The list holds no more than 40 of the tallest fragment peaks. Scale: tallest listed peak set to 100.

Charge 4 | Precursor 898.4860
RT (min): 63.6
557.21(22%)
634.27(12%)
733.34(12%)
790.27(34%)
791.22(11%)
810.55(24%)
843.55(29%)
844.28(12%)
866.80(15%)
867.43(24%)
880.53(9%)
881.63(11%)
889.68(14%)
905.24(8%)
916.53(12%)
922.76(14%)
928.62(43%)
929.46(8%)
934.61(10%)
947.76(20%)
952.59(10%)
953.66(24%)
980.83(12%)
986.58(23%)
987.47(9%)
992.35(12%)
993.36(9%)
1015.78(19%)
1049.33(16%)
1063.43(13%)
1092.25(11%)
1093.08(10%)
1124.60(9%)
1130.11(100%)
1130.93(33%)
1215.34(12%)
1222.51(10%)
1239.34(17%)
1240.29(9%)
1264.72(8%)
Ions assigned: 866.80 -> y17^2+, 928.62 -> b9, 929.46 -> b9 13C, 1015.78 -> b10
Candidates: {"VSILIDGETSDIYVLQLSPQGPPPAPPNGLYLAR": "50%", "LTVHLRPPASC[Carbamidomethyl]DLEISLRGVKLSLSGGGPEFQR as its M+1 isotope": "10%"}
Different peptides fit this precursor.

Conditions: Peptides were generated by digestion with trypsin. The peptide ions were fragmented by CID. Fragments were measured at unit resolution, so match them within 0.5 m/z.